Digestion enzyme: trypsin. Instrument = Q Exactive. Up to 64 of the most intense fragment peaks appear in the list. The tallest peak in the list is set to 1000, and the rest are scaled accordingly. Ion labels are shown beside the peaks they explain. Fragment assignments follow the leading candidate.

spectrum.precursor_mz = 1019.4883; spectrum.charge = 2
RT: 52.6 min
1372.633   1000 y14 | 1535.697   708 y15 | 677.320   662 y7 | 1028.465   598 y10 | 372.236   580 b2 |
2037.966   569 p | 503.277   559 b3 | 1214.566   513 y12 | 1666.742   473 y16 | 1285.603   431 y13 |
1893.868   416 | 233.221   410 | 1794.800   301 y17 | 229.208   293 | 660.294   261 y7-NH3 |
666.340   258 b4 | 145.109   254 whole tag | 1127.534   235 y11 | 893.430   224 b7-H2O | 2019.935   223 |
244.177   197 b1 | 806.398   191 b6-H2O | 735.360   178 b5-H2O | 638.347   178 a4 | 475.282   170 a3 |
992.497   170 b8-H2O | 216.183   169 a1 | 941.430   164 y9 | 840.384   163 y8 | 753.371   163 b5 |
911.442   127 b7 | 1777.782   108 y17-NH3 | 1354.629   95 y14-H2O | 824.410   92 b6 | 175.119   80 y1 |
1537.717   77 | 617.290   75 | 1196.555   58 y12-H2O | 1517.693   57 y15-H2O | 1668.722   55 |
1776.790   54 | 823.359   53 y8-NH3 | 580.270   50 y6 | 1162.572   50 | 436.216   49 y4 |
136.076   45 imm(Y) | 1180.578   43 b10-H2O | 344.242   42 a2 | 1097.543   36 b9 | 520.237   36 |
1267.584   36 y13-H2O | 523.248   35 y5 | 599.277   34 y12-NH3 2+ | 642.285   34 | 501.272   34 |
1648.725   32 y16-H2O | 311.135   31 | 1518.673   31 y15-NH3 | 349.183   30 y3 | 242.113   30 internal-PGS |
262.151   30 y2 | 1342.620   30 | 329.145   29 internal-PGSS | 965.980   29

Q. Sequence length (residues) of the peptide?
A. The peptide is 18 residues long.

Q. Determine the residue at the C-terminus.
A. R (arginine).

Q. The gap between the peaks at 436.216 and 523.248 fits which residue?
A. The interval measures 87.032 and matches serine (S), residue mass 87.032.

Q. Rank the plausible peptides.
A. [+144.1021]-VQMYSASVSTYPGSSSSR
Conf.: 0.99

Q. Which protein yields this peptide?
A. PilC2 (Q51019), residues 362 to 379; the same sequence is also encoded elsewhere (other genes: 3).